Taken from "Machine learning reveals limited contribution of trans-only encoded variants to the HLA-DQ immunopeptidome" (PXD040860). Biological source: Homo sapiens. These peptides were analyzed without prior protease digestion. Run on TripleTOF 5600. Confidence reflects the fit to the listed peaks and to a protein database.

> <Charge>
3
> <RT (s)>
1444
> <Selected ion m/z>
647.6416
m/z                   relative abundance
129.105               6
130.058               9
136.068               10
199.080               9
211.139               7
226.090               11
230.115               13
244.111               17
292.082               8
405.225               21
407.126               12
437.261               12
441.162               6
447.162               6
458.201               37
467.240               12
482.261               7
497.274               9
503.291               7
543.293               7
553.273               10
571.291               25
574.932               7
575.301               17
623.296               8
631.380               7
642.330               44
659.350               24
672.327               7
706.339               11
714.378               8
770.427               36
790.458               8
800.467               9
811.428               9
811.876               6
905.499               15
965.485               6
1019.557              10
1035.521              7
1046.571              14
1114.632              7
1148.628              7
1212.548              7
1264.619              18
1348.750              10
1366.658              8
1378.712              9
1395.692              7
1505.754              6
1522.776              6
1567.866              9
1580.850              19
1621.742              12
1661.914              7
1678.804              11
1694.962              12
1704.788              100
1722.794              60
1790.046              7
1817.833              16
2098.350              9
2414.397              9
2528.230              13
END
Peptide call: DRADLAKYICDNQDTIS [0.99]
Precursor error: +4.3 ppm
Backbone bonds with an ion: 10 of 16
Protein: Albumin (ALB, P02769)
Fragment ions: 458.201 b4, 467.240 b8++, 543.293 a5, 553.273 b5-H2O, 571.291 b5, 575.301 b10++, 642.330 b6, 770.427 b7, 1046.571 b9, 1264.619 b11, 1621.742 b14, 1704.788 b15-H2O, 1722.794 b15, 1817.833 b16-H2O